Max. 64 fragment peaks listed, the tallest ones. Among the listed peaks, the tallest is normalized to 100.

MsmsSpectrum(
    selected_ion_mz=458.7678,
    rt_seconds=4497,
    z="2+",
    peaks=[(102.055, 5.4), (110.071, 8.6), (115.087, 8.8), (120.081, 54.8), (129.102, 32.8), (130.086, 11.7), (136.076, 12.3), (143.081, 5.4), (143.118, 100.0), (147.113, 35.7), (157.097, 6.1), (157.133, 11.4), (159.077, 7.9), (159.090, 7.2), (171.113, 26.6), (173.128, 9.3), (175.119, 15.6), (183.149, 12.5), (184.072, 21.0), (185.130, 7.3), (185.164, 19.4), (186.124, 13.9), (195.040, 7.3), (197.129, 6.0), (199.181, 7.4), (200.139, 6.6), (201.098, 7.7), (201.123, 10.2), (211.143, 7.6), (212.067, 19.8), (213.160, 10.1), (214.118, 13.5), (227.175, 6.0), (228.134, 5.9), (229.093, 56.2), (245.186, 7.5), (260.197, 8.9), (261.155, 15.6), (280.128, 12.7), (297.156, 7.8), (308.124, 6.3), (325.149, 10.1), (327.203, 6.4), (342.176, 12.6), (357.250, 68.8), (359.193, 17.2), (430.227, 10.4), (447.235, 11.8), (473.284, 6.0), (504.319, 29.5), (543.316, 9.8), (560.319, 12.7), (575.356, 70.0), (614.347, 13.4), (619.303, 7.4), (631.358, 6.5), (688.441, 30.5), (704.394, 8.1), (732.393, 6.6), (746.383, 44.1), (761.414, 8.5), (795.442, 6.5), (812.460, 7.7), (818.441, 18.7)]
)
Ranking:
#1 NNIAFPLK (confidence 0.99)
Modified residues: none; Calculated mass: 915.5178 Da; Intensity explained: 42%; Cleavages seen: 6 of 7; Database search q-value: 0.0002; Residues whose order the peaks leave open: none
Peak labels:
147.11: y1
260.20: y2
357.25: y3
504.32: y4
575.36: y5
688.44: y6
229.09: b2
342.18: b3
129.10: y1-H2O
130.09: y1-NH3
212.07: b2-NH3
325.15: b3-NH3
201.10: a2
120.08: imm(F)

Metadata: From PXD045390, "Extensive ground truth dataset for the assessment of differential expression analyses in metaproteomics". Protein digestion was performed with trypsin. The spectra come from Orbitrap Exploris 480, and fragmentation was by HCD.